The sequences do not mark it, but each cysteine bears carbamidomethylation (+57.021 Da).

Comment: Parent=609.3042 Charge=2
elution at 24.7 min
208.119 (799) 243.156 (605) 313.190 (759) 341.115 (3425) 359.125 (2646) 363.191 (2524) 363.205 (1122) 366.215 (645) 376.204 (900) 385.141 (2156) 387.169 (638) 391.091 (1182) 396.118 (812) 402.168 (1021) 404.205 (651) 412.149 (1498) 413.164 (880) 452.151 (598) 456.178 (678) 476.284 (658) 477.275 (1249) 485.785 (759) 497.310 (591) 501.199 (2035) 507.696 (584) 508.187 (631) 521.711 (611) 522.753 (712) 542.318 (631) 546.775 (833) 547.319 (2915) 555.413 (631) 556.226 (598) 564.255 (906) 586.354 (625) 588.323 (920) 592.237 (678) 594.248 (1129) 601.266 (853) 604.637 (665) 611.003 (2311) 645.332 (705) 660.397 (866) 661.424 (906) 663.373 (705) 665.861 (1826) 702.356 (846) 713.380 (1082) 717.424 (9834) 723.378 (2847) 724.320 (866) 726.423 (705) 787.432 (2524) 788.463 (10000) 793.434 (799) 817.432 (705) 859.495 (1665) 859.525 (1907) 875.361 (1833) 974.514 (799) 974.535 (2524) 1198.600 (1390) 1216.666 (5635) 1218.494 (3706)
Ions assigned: b4-H2O at 341.115; b4 at 359.125; b5-H2O at 412.149; b6 at 501.199; y7 at 717.424; y8 at 788.463; y9 at 859.495; y10 at 974.535
Match: GADDAAQSKVAGK [0.90]
PTMs: none
Elemental formula: C49H84N16O20
Error: -9.0 ppm
Explained intensity: 34%
Cleavages seen: 4 of 12
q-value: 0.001

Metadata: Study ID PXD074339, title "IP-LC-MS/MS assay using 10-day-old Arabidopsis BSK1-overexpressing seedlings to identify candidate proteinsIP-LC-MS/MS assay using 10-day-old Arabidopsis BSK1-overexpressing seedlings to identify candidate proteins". The biological source of the sample is Arabidopsis thaliana. Sample details: material: seedlings; time: 10 days; extract: anti-GFP immunoprecipitation. Proteolysis was carried out with trypsin. Acquisition: CID on timsTOF Pro.